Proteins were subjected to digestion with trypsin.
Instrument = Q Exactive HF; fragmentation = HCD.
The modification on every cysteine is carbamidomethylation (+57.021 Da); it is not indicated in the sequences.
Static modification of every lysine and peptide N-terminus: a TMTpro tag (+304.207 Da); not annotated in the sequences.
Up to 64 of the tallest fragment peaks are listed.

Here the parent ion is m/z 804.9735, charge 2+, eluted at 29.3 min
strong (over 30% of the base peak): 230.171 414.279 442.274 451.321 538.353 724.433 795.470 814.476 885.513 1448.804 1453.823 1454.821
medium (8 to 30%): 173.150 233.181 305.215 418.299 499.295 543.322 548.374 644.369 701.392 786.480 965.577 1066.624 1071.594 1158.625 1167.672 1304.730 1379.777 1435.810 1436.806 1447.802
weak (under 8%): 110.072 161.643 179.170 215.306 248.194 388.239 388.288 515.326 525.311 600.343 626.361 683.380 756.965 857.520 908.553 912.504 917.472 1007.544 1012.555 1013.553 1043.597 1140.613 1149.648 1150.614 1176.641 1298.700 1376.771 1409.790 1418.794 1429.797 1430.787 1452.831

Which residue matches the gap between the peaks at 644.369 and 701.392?
The gap equals 57.023 and corresponds to glycine (G), which has a residue mass of 57.021.

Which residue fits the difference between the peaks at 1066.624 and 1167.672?
The difference is 101.048, which corresponds to threonine (T), residue mass 101.048.

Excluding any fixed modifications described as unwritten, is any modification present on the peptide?
No.

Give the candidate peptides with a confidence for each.
1) HTTGLAWSK (confidence 0.99)

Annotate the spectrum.
451.321 → y1
538.353 → y2
724.433 → y3
795.470 → y4
908.553 → y5
965.577 → y6
1066.624 → y7
1167.672 → y8
442.274 → b1
543.322 → b2
644.369 → b3
701.392 → b4
814.476 → b5
885.513 → b6
1071.594 → b7
1158.625 → b8
525.311 → b2-H2O
626.361 → b3-H2O
683.380 → b4-H2O
1140.613 → b8-H2O
414.279 → a1
515.326 → a2
786.480 → a5
857.520 → a6
1043.597 → a7
110.072 → immonium H
305.215 → intact tag

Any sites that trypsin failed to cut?
Missed sites: 0.

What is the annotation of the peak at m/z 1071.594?
What appears at m/z 1071.594 is b7, namely the first 7 residues (HTTGLAW), charge 1+.

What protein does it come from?
Adenylyl cyclase-associated protein 1 (CAP1, Q01518), residues 201 to 209.